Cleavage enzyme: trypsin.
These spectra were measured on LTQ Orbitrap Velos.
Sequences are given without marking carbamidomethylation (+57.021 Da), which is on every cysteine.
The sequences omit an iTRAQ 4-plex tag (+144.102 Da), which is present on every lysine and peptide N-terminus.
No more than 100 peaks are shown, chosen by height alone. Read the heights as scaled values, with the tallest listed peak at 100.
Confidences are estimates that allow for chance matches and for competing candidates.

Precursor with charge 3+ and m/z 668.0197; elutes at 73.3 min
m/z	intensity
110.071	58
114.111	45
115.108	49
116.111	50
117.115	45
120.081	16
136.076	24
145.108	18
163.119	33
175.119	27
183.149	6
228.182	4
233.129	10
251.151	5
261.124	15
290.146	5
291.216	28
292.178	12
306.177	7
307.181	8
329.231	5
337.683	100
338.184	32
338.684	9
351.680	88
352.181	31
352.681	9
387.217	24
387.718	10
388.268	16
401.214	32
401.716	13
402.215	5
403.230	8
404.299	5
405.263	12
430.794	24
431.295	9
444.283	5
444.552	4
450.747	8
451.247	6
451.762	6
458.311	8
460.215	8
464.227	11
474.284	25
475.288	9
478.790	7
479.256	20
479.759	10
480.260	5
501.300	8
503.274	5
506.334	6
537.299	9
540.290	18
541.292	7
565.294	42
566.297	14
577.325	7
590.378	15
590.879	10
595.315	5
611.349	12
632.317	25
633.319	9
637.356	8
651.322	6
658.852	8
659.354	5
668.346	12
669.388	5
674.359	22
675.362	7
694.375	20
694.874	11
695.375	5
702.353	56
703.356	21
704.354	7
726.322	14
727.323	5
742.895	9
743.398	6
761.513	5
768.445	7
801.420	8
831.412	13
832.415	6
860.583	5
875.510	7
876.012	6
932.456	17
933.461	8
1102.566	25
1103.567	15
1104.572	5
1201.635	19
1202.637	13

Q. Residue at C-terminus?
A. It is arginine (R).

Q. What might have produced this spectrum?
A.
1) FICHVVGITYQHIDR	confident, 99%

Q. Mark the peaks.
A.
175.12,y(1)
290.15,y(2)
403.23,y(3)
540.29,y(4)
831.41,y(6)
932.46,y(7)
1102.57,y(9)
1201.64,y(10)
292.18,b(1)
405.26,b(2)
565.29,b(3)
702.35,b(4)
351.68,b(4)^2+
801.42,b(5)
401.21,b(5)^2+
450.75,b(6)^2+
479.26,b(7)^2+
651.32,y(5)-NH3
577.33,b(9)-H2O^2+
658.85,b(10)-H2O^2+
537.30,a(3)
674.36,a(4)
251.15,internal HI
110.07,immonium H
120.08,immonium F
136.08,immonium Y
145.11,whole tag
114.11,tag reporter
115.11,tag reporter
116.11,tag reporter
117.12,tag reporter
352.18,b(4)^2+ isotope
352.68,b(4)^2+ 2nd isotope
401.72,b(5)^2+ isotope
402.22,b(5)^2+ 2nd isotope
451.25,b(6)^2+ isotope
479.76,b(7)^2+ isotope
480.26,b(7)^2+ 2nd isotope
541.29,y(4) isotope
566.30,b(3) isotope
659.35,b(10)-H2O^2+ isotope
675.36,a(4) isotope
703.36,b(4) isotope
704.35,b(4) 2nd isotope
832.42,y(6) isotope
933.46,y(7) isotope
1103.57,y(9) isotope
1104.57,y(9) 2nd isotope
1202.64,y(10) isotope

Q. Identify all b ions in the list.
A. b1, b2, b3, b4, b5, b6 and b7.

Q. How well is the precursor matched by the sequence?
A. theoretical_mz=668.0198; error=-0.2 ppm.

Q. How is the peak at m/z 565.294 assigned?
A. That's b(3) at m/z 565.294, in other words the first 3 residues (FIC), charge 1+.

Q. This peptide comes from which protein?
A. Eukaryotic translation initiation factor 3 subunit K (EIF3K, Q9UBQ5), residues 141 to 155.